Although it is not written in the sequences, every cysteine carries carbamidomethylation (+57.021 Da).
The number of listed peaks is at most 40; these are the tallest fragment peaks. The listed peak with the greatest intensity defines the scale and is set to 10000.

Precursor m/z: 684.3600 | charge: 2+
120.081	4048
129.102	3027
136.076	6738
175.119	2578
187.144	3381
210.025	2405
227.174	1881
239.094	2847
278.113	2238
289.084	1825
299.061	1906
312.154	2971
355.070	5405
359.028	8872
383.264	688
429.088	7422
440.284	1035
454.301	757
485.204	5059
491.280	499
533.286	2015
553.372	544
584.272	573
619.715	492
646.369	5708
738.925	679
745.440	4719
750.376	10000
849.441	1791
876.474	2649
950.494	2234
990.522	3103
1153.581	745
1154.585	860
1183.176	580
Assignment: LTYNMVLNLMR (0.99)
Modified residues: none
Calculated mass: 1366.7101 Da
Explained intensity: 33%
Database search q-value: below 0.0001
Measured neutral mass: 1366.705 Da
Identified fragments: 175.12 (y1) | 533.29 (y4) | 646.37 (y5) | 745.44 (y6) | 876.47 (y7) | 990.52 (y8) | 1153.58 (y9) | 187.14 (a2) | 440.28 (int. VLNL) | 136.08 (imm Y) | 1154.59 (y9 isotope)

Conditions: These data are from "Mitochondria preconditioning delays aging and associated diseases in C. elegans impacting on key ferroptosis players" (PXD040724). The sample material stems from Caenorhabditis elegans. Sample conditions: material: whole worms; extract: tryptic digest of worm lysate. Proteins were digested with trypsin. Instrument of acquisition: Q Exactive.